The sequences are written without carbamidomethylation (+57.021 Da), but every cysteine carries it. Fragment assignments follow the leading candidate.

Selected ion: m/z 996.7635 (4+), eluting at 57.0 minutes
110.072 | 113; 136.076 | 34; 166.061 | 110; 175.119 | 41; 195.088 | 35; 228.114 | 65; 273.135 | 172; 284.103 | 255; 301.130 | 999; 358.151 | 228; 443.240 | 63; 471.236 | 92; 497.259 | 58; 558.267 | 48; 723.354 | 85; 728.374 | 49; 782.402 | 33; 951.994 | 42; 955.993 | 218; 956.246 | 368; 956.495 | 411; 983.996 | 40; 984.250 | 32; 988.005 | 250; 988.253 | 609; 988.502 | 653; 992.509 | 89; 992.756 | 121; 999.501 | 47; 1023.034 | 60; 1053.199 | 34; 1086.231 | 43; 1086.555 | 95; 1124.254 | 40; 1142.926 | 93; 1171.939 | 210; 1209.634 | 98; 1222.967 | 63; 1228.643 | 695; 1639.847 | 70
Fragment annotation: y1 +R = 175.119, y4 +NHA = 497.259, y6 +PE = 723.354, y8 +YL = 999.501, y13 = 1639.847, y15 2+ +RD = 955.993, y25 3+ = 1053.199, y26 3+ +V = 1086.231, y28 3+ +GL = 1142.926, y29 3+ +S = 1171.939, y30 3+ +L = 1209.634, y31 3+ +G = 1228.643, b2 +YH = 301.130, b3 +G = 358.151, b4 +L = 471.236, b5 +S = 558.267, b7 +GL = 728.374, b20 3+ = 782.402, a2 = 273.135, a4 = 443.240, prec-NH3 4+ = 992.509, int(HG) = 195.088, imm H = 110.072, imm Y = 136.076, y15 2+ M+1 = 956.495, prec-NH3 4+ M+1 = 992.756
Suggested sequence: YHGLSGLVQYQMAQLLRDRDWINQVYLPENHAR [90%]
Modifications: none
Molecular formula: C178H271N53O50S
Theoretical neutral mass: 3983.0013 Da
Mass error: +5.9 ppm
Bonds covered: 12 of 32
Source protein: 1-aminocyclopropane-1-carboxylate synthase-like protein 1 (ACCS, Q96QU6)
Residues: 352-384
Taxon: Homo sapiens
Observed mass: 3983.025 Da
Order not shown by the fragments: Y1-H2, G6-L7, Q9-D18, R19-D20, W21-V25, Y26-L27, P28-E29, N30-A32

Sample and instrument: Organism of origin: Homo sapiens. Digestion protease: trypsin. Fragmented by HCD.